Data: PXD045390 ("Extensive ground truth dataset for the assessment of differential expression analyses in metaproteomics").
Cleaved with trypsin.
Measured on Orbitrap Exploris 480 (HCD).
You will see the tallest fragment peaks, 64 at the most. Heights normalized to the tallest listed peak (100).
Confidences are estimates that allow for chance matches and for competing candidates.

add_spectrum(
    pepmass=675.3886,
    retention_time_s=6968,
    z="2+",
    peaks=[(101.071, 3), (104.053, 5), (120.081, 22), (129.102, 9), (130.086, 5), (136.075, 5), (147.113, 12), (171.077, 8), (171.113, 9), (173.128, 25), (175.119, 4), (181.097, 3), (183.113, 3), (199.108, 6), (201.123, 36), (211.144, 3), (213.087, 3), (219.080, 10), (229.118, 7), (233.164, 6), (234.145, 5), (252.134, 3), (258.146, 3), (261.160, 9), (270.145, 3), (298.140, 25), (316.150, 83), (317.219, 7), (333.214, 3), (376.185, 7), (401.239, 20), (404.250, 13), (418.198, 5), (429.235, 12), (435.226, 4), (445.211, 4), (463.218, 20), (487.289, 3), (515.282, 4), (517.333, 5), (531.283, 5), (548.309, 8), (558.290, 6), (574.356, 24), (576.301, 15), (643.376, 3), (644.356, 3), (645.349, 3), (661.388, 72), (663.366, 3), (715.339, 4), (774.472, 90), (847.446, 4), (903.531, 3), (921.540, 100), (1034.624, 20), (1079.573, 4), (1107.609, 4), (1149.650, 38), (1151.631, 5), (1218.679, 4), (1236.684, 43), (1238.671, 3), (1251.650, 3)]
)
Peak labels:
120.081: Imm-F
129.102: y1-18
130.086: y1-17
147.113: y1
171.113: internal GL
173.128: a2
183.113: b2-18
201.123: b2
229.118: internal DL
233.164: internal LF-28
258.146: internal LSG
261.160: internal LF
298.140: b3-18
316.150: b3
317.219: y3
376.185: internal DLF
401.239: a4
404.250: y4
429.235: b4
463.218: internal SDLF
517.333: y5
548.309: a5
558.290: b5-18
574.356: y6
576.301: b5
643.376: y7-18
644.356: y7-17
661.388: y7
774.472: y8
903.531: y9-18
921.540: y9
1034.624: y10
1149.650: y11
1218.679: y12-18
1236.684: y12
Suggested sequence: ISDLFLSGLSGIK - 0.99
Molecular formula: C62H104N14O19
Calculated mass: 1348.7602 Da
Bonds covered: 11 of 12
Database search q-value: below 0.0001
Observed mass: 1348.763 Da
Stretches of unproven order: G11-I12